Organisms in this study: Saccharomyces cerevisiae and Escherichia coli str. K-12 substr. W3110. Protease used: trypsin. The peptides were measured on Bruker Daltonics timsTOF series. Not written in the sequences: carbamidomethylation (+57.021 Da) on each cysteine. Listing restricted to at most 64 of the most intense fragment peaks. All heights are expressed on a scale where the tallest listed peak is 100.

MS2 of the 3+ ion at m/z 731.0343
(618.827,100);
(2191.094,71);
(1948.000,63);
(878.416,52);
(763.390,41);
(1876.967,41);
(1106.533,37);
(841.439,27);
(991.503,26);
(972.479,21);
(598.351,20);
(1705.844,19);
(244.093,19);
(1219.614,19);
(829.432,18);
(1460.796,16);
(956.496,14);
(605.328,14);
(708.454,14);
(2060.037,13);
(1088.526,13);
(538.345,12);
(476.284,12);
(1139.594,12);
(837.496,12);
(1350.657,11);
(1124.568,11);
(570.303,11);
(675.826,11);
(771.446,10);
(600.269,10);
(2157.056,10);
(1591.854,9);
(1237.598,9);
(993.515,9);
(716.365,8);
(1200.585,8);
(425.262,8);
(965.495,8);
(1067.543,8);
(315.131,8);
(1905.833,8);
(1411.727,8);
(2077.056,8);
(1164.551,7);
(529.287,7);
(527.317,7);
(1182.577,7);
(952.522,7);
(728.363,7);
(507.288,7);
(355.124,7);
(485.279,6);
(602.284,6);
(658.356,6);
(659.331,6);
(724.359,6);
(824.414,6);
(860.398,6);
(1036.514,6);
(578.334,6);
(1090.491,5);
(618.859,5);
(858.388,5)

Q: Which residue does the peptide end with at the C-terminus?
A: Residue: lysine (K).

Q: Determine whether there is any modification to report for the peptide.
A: No, none.

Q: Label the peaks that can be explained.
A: 476.28 is y4, 605.33 is y5, 763.39 is y7, 878.42 is y8, 991.50 is y9, 1106.53 is y10, 1219.61 is y11, 1350.66 is y12, 675.83 is y12²⁺, 1591.85 is y14, 1876.97 is y17, 1948.00 is y18, 244.09 is b2, 315.13 is b3, 600.27 is b6, 728.36 is b7, 841.44 is b8, 972.48 is b9, 1200.59 is b11, 860.40 is y8-H2O, 1088.53 is y10-H2O, 965.50 is y18-H2O²⁺, 355.12 is b4-NH3, 824.41 is b8-NH3, 1067.54 is b10-H2O, 1182.58 is b11-H2O, 2191.09 is precursor

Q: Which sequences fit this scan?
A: DQAGIDKIMIDLDGTENKSK
Certainty: very strong
Competing matches: none

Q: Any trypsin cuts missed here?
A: The count is 2, after K7 and K18.

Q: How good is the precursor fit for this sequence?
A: Compared with the calculated m/z (731.0352), the error amounts to -1.3 ppm.

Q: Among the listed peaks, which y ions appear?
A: y4, y5, y7, y8, y9, y10, y11, y12, y14, y17 and y18.

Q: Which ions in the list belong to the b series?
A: b2, b3, b6, b7, b8, b9 and b11.